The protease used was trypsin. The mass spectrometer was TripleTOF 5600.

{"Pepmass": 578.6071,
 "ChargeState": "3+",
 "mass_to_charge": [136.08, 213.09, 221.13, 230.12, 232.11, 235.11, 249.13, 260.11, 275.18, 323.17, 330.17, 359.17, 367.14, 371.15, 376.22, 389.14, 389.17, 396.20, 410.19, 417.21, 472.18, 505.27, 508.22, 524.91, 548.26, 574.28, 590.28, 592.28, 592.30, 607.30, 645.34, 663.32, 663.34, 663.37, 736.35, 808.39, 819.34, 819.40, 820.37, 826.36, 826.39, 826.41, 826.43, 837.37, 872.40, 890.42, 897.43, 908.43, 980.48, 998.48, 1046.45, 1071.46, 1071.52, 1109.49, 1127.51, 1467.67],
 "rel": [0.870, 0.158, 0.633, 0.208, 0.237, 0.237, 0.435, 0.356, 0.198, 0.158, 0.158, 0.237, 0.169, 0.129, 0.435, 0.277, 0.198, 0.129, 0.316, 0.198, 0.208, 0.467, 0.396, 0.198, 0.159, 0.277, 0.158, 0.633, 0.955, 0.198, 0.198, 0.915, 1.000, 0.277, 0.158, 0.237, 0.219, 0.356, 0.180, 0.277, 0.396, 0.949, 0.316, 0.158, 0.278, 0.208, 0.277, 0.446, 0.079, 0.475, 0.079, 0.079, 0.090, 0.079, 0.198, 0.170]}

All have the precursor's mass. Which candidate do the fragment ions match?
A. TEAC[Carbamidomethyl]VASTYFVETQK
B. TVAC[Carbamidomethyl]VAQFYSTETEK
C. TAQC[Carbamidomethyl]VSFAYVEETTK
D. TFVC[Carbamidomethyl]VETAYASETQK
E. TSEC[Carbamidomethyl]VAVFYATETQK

D. The b and y ion matches total 2 for A, 2 for B, 2 for C, 14 for D and 2 for E.

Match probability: 99%
Ion assignments: imm. Y = 136.08; a(2) = 221.13; internal TQ = 230.12; b(2) = 249.13; internal VC[Carbamidomethyl] = 260.11; y(6)-H2O^2 = 323.17; internal VET = 330.17; y(3) = 376.22; internal ASET = 389.17; y(4) = 505.27; b(4) = 508.22; y(5)-H2O = 574.28; y(5) = 592.30; b(5) = 607.30; y(6) = 663.34; b(6) = 736.35; y(7)-H2O = 808.39; y(7) = 826.39; b(7) = 837.37; b(8)-H2O = 890.42; y(8) = 897.43; b(8) = 908.43; y(9)-H2O = 980.48; y(9) = 998.48; y(10) = 1127.51; y(13)-H2O = 1467.67